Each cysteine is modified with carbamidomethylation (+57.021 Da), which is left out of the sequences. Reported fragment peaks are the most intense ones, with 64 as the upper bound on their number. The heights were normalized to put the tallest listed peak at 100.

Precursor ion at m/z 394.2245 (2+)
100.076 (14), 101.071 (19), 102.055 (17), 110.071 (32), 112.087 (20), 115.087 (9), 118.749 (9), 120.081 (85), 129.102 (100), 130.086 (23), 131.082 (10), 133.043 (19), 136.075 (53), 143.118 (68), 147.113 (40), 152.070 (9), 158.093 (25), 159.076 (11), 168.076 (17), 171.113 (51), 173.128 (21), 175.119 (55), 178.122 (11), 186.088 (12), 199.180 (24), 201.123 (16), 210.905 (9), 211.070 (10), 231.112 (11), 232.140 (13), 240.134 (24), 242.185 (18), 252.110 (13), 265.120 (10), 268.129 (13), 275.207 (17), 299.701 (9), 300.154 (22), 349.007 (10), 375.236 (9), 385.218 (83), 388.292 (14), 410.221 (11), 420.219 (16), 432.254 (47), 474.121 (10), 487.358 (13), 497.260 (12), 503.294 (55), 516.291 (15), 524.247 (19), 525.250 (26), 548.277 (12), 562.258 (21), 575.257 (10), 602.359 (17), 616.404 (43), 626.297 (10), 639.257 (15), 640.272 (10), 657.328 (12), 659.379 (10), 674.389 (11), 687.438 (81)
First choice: QGVAGTVR
Match probability: 99%
Formula: C32H58N12O11; Calculated mass: 786.4348 Da; Precursor error: -0.4 ppm; Protein: Protein HGH1 homolog (AXG93_421s1130, A0A176VKY6); Measured neutral mass: 786.434 Da
Peak assignments: 101.071 = a1 | 112.087 = Imm-R-NH3 | 158.093 = a2 | 168.076 = b2-H2O | 175.119 = y1 | 186.088 = b2 | 268.129 = b3-NH3 | 375.236 = y3 | 385.218 = p-H2O 2+ | 432.254 = y4 | 503.294 = y5 | 602.359 = y6 | 659.379 = y7

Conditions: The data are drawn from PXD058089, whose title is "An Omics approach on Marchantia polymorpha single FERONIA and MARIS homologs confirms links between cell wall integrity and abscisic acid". Sample species: Marchantia polymorpha. Sample details: run type: fraction series; material: thallus with rhizoids; pooled conditions: Tak-1, Tak-2, Mpfer-1, Mpmri-1; extract: strong cation exchange fractionation; fraction: SCX fraction 7. Protein digestion was performed with trypsin. How were the spectra acquired? On Q Exactive Plus, using HCD.